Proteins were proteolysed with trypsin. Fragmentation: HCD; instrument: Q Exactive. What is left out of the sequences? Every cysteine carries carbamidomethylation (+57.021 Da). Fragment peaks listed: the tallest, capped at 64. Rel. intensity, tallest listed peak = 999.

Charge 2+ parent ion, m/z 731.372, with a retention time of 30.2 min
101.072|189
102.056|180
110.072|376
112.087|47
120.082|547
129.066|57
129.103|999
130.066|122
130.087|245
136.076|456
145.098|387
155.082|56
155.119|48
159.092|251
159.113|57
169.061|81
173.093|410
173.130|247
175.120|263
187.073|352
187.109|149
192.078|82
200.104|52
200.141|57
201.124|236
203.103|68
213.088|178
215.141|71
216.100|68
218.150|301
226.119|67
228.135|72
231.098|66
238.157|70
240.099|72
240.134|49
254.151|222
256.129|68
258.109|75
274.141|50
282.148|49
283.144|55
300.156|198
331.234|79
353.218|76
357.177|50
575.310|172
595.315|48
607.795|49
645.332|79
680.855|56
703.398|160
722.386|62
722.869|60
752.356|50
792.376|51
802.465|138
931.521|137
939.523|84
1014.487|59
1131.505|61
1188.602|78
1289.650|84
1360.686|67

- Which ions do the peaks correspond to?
  218.150 is y2 +AK; 331.234 is y3 +I; 575.310 is y5 +ED; 703.398 is y6 +K; 802.465 is y7 +V; 931.521 is y8 +E; 1188.602 is y10 +EQ; 1289.650 is y11 +T; 645.332 is y11^2; 1360.686 is y12 +A; 680.855 is y12^2; 173.093 is b2 +TA; 274.141 is b3 +T; 1131.505 is b10; 129.103 is y1-H2O; 130.087 is y1-NH3; 200.141 is y2-H2O; 201.124 is y2-NH3; 155.082 is b2-H2O; 256.129 is b3-H2O; 145.098 is a2; 722.869 is parent-NH3^2; 300.156 is int DIA; 357.177 is int QEV; 101.072 is imm Q; 102.056 is imm E

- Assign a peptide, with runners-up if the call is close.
  TATEQEVKEDIAK
Match confidence: 0.90

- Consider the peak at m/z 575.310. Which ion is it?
  m/z 575.310 corresponds to y5, i.e. the last 5 residues (EDIAK), charge 1+.